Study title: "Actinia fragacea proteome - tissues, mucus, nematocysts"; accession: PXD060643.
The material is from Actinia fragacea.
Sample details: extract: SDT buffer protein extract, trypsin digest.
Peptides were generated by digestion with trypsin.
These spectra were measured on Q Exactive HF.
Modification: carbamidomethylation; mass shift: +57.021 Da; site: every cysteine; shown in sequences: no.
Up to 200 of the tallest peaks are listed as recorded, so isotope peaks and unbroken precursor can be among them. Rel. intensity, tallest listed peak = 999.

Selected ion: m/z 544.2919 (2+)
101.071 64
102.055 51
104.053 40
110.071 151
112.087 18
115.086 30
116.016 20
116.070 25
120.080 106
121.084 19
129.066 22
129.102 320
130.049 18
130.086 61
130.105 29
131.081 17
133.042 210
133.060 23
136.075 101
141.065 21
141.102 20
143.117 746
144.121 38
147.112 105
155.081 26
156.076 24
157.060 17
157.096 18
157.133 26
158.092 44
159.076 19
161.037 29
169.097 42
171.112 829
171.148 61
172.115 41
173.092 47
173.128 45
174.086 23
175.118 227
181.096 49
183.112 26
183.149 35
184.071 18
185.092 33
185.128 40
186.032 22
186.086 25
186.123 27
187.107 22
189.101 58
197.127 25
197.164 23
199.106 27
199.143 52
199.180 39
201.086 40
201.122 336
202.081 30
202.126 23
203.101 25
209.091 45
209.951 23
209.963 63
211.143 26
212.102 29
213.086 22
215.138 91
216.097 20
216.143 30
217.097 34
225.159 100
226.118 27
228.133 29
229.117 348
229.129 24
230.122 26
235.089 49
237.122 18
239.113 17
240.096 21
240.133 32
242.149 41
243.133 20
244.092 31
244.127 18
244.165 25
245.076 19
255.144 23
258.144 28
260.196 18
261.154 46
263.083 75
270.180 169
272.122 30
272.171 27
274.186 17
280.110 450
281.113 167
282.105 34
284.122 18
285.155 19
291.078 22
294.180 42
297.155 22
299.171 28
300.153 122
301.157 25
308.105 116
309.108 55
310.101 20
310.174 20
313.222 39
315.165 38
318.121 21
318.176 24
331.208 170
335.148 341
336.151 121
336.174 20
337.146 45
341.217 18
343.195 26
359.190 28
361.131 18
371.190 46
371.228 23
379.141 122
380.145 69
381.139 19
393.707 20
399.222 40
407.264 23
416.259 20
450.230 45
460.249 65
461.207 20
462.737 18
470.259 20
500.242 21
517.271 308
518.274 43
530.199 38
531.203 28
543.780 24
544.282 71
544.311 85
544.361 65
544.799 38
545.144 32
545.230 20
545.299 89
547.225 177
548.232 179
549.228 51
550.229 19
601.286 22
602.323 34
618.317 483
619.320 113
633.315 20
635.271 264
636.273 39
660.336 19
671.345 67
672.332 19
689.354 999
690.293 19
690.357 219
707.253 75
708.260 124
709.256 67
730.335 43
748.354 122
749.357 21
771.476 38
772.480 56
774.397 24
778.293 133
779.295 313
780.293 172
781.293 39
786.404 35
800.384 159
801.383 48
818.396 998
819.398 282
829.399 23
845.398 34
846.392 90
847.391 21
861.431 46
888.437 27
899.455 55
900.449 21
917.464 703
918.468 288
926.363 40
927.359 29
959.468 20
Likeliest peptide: AVVEATGEGVR, 99%
Modifications: none
Precursor mass error: +2.1 ppm
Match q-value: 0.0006
Protein: Apoptosis-inducing factor 1, mitochondrial-like (LOC116299883, A0A6P8I7A9)
Position in protein: 535-545
What each peak is: 689.354 = y7, 818.396 = y8, 171.112 = b2, 143.117 = a2, 917.464 = y9, 618.317 = y6, 229.117 = int VE, 201.122 = int VE-CO, 129.102 = int GV-CO, 517.271 = y5, 918.468 = y9 13C, 819.398 = y8 13C, 175.118 = y1, 690.357 = y7 13C, 331.208 = y3, 270.180 = b3, 800.384 = y8-H2O, 300.153 = int VEA, 619.320 = y6 13C, 671.345 = y7-H2O, 460.249 = y4, 171.148 = int VV-CO, 899.455 = y9-H2O, 199.143 = int VV, 102.055 = Imm-E, 801.383 = y8-H2O 13C, 173.092 = int AT, 450.230 = y9-H2O²⁺, 158.092 = y1-NH3, 518.274 = y5 13C, 172.115 = b2 13C, 201.086 = int EA, 399.222 = b4, 144.121 = a2 13C, 244.092 = int GEG, 130.105 = int GV-CO 13C, 230.122 = int VE 13C, 155.081 = int AT-H2O, 301.157 = int VEA 13C, 371.228 = a4, 202.126 = int VE-CO 13C, 601.286 = y6-NH3, 500.242 = y5-NH3, 141.065 = int TG-H2O, 470.259 = b5, 336.174 = y7-H2O²⁺, 159.076 = int TG, 672.332 = y7-NH3, 112.087 = Imm-R-NH3, 157.096 = int GV, 274.186 = y2, 131.081 = int TG-CO